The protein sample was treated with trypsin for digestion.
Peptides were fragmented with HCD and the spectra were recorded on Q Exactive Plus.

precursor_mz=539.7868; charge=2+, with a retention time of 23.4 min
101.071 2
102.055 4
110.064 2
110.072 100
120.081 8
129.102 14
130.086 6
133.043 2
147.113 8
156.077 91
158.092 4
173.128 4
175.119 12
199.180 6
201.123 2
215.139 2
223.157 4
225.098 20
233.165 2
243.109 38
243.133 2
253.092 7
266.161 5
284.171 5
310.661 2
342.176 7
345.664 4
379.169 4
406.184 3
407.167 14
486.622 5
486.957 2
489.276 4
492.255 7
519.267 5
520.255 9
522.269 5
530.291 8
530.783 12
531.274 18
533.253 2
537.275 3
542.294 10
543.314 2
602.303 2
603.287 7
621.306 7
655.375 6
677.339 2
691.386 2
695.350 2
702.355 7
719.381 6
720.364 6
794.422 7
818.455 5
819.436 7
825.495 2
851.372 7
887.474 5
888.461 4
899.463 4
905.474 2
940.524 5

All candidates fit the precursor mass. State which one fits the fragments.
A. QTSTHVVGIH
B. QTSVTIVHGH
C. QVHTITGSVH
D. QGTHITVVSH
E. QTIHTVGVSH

Candidate D.

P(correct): 0.99
Peak labels: 101.071 [a1] | 110.072 [immonium H] | 156.077 [y1] | 158.092 [a2] | 173.128 [internal-TV-CO] | 201.123 [internal-TV] | 215.139 [internal-IT] | 225.098 [y2-H2O] | 243.109 [y2] | 310.661 [b6-H2O^2] | 342.176 [y3] | 406.184 [b4-H2O] | 407.167 [b4-NH3] | 519.267 [b5-H2O] | 520.255 [b5-NH3] | 530.783 [precursor-H2O^2] | 531.274 [precursor-NH3^2] | 537.275 [b5] | 542.294 [y5] | 621.306 [b6-NH3] | 655.375 [y6] | 719.381 [b7-H2O] | 720.364 [b7-NH3] | 818.455 [b8-H2O] | 819.436 [b8-NH3] | 905.474 [b9-H2O]